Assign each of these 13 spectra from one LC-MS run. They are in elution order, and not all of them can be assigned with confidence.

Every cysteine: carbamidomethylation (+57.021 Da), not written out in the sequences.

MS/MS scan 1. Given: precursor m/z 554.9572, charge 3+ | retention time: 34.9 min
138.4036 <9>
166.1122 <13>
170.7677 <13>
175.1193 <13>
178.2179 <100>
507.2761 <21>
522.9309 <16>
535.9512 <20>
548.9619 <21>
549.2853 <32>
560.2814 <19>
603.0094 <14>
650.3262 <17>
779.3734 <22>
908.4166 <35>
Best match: REVKK(+114.04)EEGEAFAR - low; or REVK(+114.04)KEEGEAFAR - low
Protein: Ras-related protein Rab-2A (RAB2A, P61019)
Precursor neutral mass: 1661.850 Da
Assigned peaks, assuming the first: 908.4166 (y8); 549.2853 (precursor-NH3^3); 779.3734 (y7); 548.9619 (precursor-H2O^3); 507.2761 (b7^2); 650.3262 (y6); 175.1193 (y1)

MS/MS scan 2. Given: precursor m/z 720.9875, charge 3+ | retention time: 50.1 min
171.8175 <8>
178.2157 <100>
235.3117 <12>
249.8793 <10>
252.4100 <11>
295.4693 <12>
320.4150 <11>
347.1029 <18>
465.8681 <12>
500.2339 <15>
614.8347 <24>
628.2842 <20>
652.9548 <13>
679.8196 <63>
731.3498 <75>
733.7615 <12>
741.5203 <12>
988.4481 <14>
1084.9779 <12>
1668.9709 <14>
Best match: GECLVDEPCK(+114.04)QPCTTPR - low
Precursor neutral mass: 2159.941 Da
Assigned peaks: 731.3498 (y6); 679.8196 (y10^2); 628.2842 (internal PCK(+114.04)Q); 347.1029 (b3)

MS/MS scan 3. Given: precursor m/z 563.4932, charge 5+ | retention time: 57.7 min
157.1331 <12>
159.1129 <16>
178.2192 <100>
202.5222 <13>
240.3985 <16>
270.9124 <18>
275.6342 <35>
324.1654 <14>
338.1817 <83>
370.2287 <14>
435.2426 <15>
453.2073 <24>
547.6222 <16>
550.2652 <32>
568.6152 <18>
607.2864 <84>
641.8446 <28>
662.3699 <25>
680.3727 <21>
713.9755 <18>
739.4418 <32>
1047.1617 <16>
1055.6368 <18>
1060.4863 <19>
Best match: SVHKVEPITK(+114.04)HIGLVYSGM(+15.99)GPDYR - high
Explained intensity: 49%
Protein: Proteasome subunit alpha type-2 (PSMA2, P25787)
Precursor neutral mass: 2812.430 Da
Order taken from the database: S1-H3, K4-E6, P7-M19, Y23-R24
Assigned peaks: 607.2864 (y5); 338.1817 (y2); 275.6342 (y4^2); 550.2652 (y4); 662.3699 (b6-H2O); 453.2073 (y3); 680.3727 (b6); 159.1129 (a2); 324.1654 (b3)

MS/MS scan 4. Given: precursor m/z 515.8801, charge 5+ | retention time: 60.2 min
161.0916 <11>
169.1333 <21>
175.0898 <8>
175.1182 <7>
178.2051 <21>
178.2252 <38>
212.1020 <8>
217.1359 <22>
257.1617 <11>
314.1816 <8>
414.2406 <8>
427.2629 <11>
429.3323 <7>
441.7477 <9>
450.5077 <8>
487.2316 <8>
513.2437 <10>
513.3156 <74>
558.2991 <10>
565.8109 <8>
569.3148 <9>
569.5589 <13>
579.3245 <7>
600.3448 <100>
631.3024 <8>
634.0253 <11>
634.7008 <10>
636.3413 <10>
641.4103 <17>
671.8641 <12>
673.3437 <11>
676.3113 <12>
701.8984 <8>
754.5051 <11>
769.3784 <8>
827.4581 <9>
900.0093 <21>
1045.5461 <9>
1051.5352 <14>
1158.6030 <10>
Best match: IMGPNYTPGK(+114.04)KEDLYLKPIQR - moderate; or IMGPNYTPGKK(+114.04)EDLYLKPIQR - very low
Protein: Elongation factor 2 (EEF2, P13639)
Precursor neutral mass: 2574.364 Da
Assigned peaks, assuming the first: 600.3448 (y14^3); 513.3156 (y4); 217.1359 (a2); 900.0093 (y14^2); 641.4103 (y5); 676.3113 (b6); 754.5051 (y6); 257.1617 (y4^2); 634.0253 (y15^3); 513.2437 (b5); 701.8984 (y11^2); 769.3784 (internal PGK(+114.04)KED); 212.1020 (internal PN); 175.1182 (y1)

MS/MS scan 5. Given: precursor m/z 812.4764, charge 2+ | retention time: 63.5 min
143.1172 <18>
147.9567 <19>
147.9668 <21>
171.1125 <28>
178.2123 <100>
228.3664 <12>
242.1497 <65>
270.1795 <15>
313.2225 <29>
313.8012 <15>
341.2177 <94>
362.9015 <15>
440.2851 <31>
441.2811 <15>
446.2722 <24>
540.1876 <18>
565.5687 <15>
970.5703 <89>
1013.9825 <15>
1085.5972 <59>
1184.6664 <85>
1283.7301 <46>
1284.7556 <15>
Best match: AVAVVVDPIQSVK(+114.04)GK - high; or AVAVVVDPIQSVKGK(+114.04) - very low
Explained intensity: 69%
Protein: 26S proteasome non-ATPase regulatory subunit 14 (PSMD14, O00487)
Precursor neutral mass: 1622.938 Da
Order taken from the database: A1-V2, P8-V12, K13-K15
Assigned peaks, assuming the first: 341.2177 (b4); 970.5703 (y8); 1184.6664 (y10); 242.1497 (b3); 1085.5972 (y9); 1283.7301 (y11); 440.2851 (b5); 313.2225 (a4); 171.1125 (b2); 446.2722 (y3); 143.1172 (a2); 270.1795 (internal VAV)

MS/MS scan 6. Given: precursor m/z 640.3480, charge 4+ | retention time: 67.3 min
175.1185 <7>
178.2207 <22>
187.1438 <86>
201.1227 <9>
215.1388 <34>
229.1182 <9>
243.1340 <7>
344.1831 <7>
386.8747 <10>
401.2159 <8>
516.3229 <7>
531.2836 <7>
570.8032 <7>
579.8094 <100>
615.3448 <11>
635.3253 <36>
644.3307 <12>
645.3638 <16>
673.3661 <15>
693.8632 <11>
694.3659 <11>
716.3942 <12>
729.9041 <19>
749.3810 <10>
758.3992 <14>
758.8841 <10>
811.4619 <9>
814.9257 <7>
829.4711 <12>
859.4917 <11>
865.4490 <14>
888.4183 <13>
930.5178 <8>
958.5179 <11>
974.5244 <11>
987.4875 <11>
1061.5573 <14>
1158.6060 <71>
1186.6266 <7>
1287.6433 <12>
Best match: GVIHKDLK(+114.04)PENILVDNDFHIK - very low; or GVIHK(+114.04)DLKPENILVDNDFHIK - very low
Precursor neutral mass: 2557.363 Da
Assigned peaks, assuming the first: 729.9041 (b12^2); 673.3661 (b11^2); 888.4183 (y7); 987.4875 (y8)

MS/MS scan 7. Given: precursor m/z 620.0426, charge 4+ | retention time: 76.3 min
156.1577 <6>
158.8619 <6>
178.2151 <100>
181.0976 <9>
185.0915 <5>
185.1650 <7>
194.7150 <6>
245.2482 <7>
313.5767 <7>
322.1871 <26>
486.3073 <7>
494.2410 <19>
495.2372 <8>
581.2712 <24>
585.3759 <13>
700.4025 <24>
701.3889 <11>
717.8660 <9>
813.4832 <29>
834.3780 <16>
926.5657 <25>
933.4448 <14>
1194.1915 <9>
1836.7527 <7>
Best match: EMYKTDLEK(+114.04)DIISDTSGDFR - very low; or EMYK(+114.04)TDLEKDIISDTSGDFR - very low
Precursor neutral mass: 2476.141 Da
Assigned peaks, assuming the first: 322.1871 (y2); 581.2712 (y5); 494.2410 (y4)

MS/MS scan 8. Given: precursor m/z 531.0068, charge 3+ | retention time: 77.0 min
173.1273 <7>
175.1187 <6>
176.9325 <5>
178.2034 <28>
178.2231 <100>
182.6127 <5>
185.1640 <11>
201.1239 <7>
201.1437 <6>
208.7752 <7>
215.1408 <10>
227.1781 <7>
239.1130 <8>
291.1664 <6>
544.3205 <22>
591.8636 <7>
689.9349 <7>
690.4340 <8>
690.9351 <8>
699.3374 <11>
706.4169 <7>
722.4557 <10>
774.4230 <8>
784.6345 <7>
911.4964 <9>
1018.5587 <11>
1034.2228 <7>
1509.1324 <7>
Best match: VIPVK(+114.04)LGIIGVVNR - high
Explained intensity: 20%
Protein: Dynamin-1-like protein (DNM1L, O00429)
Precursor neutral mass: 1589.999 Da
Order taken from the database: V1-I2, P3-V4, K5-I9, G10-N13
Assigned peaks: 544.3205 (y5); 185.1640 (a2); 690.9351 (y12^2 iso2); 690.4340 (y12^2 iso1); 591.8636 (y10^2); 689.9349 (y12^2); 175.1187 (y1)

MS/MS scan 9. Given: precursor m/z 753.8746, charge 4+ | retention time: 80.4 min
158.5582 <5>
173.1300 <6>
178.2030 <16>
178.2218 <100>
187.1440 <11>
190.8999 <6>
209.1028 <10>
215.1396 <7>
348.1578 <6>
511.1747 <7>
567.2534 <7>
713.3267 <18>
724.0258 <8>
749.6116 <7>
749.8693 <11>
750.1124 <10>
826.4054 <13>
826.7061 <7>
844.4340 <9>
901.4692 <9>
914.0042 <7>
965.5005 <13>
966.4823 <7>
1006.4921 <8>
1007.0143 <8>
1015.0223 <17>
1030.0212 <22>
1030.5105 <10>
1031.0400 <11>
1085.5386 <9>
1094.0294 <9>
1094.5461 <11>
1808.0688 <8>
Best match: AHTSSTQLQEELEK(+114.04)VANQIKEEEEK - low; or AHTSSTQLQEELEKVANQIK(+114.04)EEEEK - very low; or AHTSSTQLQEELEKVANQIKEEEEK(+114.04) - very low
Protein: SEC23-interacting protein (SEC23IP, Q9Y6Y8)
Precursor neutral mass: 3011.469 Da
Assigned peaks, assuming the first: 1030.0212 (y16^2); 713.3267 (b7); 826.4054 (b8); 965.5005 (y15^2); 749.8693 (precursor-NH3^4 iso1); 209.1028 (b2); 844.4340 (y13^2); 1085.5386 (y17-NH3^2); 749.6116 (precursor-NH3^4); 567.2534 (b6-H2O); 348.1578 (b7-H2O^2)

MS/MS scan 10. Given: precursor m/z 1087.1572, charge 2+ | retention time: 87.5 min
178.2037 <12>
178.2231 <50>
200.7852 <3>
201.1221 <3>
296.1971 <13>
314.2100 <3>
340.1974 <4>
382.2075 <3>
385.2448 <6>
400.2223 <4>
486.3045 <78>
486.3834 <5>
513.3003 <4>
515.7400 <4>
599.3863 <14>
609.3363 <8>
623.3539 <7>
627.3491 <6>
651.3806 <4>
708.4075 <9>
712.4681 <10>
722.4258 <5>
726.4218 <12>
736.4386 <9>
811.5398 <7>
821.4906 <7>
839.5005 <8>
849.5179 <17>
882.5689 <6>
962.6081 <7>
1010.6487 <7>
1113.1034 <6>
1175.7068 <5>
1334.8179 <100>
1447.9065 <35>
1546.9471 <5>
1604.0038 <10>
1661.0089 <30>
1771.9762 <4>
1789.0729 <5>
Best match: VTIAQGGVLPNIQAVLLPK(+114.04)K - very high
Explained intensity: 74%
Precursor neutral mass: 2172.300 Da
Order taken from the database: V1-T2, P10-I12, P18-K20
Assigned peaks: 1334.8179 (y11); 486.3045 (y3); 1447.9065 (y12); 1661.0089 (y15); 599.3863 (y4); 296.1971 (b3-H2O); 726.4218 (b8); 712.4681 (y5); 1604.0038 (y14); 708.4075 (b8-H2O); 839.5005 (b9); 609.3363 (b7-H2O); 1010.6487 (y8); 811.5398 (y6); 821.4906 (b9-H2O); 623.3539 (internal PNIQAV); 882.5689 (y7); 627.3491 (b7); 385.2448 (b4); 1789.0729 (y16); 1546.9471 (y13); 513.3003 (b5); 340.1974 (internal PK(+114.04)); 314.2100 (b3); 201.1221 (b2)

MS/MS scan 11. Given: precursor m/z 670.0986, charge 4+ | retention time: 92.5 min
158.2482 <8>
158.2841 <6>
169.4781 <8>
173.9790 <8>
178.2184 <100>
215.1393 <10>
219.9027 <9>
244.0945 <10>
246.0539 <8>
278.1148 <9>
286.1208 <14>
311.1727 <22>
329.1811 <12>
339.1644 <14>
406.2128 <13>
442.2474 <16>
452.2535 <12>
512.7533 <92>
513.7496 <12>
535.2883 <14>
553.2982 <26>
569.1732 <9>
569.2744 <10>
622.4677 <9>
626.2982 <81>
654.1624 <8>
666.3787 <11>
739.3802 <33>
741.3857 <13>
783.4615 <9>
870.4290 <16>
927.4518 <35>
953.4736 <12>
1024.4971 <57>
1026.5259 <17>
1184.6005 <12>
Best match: EGGLLTLAGAK(+114.04)AALDGTPGMIGYGMAK - high
Explained intensity: 62%
Protein: Dihydropteridine reductase (QDPR, P09417)
Precursor neutral mass: 2676.365 Da
Order taken from the database: E1-G3, L4-T17, G24-K27
Assigned peaks: 512.7533 (y10^2); 626.2982 (y6); 1024.4971 (y10); 927.4518 (y9); 739.3802 (y7); 553.2982 (b6-H2O); 1026.5259 (b21^2); 870.4290 (y8); 339.1644 (b4-H2O); 286.1208 (internal PGM); 406.2128 (y4); 953.4736 (y19-NH3^2); 452.2535 (b5-H2O); 666.3787 (b7-H2O); 569.2744 (y5); 215.1393 (internal LT); 244.0945 (b3); 278.1148 (internal GYG)

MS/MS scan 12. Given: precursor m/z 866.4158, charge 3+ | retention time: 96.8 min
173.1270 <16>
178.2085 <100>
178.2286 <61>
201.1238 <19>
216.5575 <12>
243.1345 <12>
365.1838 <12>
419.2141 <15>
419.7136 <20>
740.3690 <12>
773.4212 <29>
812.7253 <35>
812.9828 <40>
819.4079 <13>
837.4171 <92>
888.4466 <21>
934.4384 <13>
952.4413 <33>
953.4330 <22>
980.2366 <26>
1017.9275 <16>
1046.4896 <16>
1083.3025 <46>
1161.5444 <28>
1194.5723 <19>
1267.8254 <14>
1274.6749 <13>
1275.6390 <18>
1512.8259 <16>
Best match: AFK(+114.04)DIDIEDLEELDPDFIM(+15.99)AK - high
Explained intensity: 39%
Protein: Eukaryotic translation initiation factor 3 subunit A (EIF3A, Q14152)
Precursor neutral mass: 2596.226 Da
Order taken from the database: A1-D9, L10-E11, E12-L13, D16-I18, M19-K21
Assigned peaks: 837.4171 (y7); 952.4413 (y8); 773.4212 (y7-CH4SO); 1161.5444 (b9); 888.4466 (y8-CH4SO); 201.1238 (y2-NH3); 1194.5723 (y10); 419.2141 (y7^2); 934.4384 (y8-H2O); 819.4079 (y7-H2O); 365.1838 (y3); 740.3690 (y6)

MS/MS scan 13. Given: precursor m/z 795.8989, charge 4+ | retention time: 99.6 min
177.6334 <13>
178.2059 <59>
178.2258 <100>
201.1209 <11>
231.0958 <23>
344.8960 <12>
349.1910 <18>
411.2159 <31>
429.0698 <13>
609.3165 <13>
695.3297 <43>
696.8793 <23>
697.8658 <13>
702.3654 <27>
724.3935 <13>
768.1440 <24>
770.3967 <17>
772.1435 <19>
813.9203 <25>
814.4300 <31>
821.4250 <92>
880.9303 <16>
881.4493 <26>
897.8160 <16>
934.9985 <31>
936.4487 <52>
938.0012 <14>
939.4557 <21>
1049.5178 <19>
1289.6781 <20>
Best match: TELGAK(+114.04)AFKDIDIEDLEELDPDFIMAK - low; or TELGAKAFK(+114.04)DIDIEDLEELDPDFIMAK - very low
Protein: Eukaryotic translation initiation factor 3 subunit A (EIF3A, Q14152)
Precursor neutral mass: 3179.566 Da
Assigned peaks, assuming the first: 821.4250 (y7); 936.4487 (y8); 814.4300 (b14-H2O^2); 411.2159 (y7^2); 702.3654 (b12^2); 231.0958 (b2); 1049.5178 (y9); 349.1910 (y3); 880.9303 (b15^2); 201.1209 (y2-NH3)

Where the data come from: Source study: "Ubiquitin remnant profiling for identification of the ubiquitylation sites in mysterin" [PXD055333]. The sample is from Homo sapiens. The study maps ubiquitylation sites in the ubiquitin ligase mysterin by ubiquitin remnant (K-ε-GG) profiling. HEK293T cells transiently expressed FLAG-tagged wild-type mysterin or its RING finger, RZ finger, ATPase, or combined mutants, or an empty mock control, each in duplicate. Sample conditions: strain: HEK293T; material: cells; genotype: mysterin wild type overexpression; extract: K-ε-GG ubiquitin remnant peptide enrichment. Proteins were subjected to digestion with trypsin. Spectra from Orbitrap Fusion Lumos, fragmentation method HCD.